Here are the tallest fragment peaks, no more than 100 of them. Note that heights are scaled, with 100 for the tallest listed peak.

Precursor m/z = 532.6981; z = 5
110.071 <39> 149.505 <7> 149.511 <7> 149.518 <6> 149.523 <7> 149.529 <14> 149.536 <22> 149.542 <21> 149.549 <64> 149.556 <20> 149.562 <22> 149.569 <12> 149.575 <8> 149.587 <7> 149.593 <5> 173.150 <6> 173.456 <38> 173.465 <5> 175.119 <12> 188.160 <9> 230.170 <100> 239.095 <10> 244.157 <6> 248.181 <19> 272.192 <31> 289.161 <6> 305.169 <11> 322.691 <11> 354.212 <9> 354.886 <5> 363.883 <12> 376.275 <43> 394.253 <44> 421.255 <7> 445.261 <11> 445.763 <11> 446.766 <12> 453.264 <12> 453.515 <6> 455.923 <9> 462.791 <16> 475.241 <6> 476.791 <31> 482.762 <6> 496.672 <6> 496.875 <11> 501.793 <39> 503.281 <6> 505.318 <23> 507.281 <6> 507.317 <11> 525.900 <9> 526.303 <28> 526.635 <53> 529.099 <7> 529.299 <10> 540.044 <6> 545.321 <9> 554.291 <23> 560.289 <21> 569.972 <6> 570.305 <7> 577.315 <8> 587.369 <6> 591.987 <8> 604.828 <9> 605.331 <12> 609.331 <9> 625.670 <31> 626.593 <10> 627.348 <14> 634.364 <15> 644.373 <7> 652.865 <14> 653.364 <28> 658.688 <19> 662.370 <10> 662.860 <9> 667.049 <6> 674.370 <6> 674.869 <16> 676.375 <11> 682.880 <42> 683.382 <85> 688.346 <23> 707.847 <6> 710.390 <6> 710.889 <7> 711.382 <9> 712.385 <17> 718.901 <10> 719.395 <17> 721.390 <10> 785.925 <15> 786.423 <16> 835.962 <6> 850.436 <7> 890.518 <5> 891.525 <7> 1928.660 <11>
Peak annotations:
* 110.07 = imm(H)
* 230.17 = whole tag
* 244.16 = y2-H2O++
* 363.88 = b5+++
* 376.28 = y1
* 476.79 = b4++
* 505.32 = y2
* 529.10 = prec-H2O^5
* 529.30 = prec-NH3^5
* 545.32 = b5++
* 569.97 = y10+++
* 570.31 = y10+++ isotope
* 634.36 = y3
* 712.39 = y8++
* 785.93 = y9++
* 786.42 = y9++ isotope
* 850.44 = y5
Sequences that fit:
- (tmt)-K(tmt)NNHHFK(tmt)SESEEEK(tmt) (90%)
PTMs: a TMT 6/10/11-plex tag on the N-terminus, a TMT 6/10/11-plex tag on K1, a TMT 6/10/11-plex tag on K7 and a TMT 6/10/11-plex tag on K14 | Elemental formula: C105[13C]16H191N27[15N]4O35 | Precursor error: +0.2 ppm | Bonds covered: 7 of 13 | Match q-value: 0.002 | From protein: Gamma-glutamyl hydrolase (GGH, Q92820) | Species: Homo sapiens | Neutral mass: 2658.454 Da | Residues whose order the peaks leave open: K1-H4, K7-E9, S10-E11

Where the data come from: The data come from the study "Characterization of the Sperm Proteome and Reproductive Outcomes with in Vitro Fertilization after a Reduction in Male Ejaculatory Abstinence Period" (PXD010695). The sample material stems from Homo sapiens. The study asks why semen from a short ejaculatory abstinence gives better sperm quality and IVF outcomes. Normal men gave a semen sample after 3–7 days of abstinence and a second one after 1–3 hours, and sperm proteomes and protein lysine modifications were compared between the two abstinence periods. The peptides come from proteins digested with trypsin. Tandem mass spectra were obtained on Orbitrap Fusion by means of HCD fragmentation.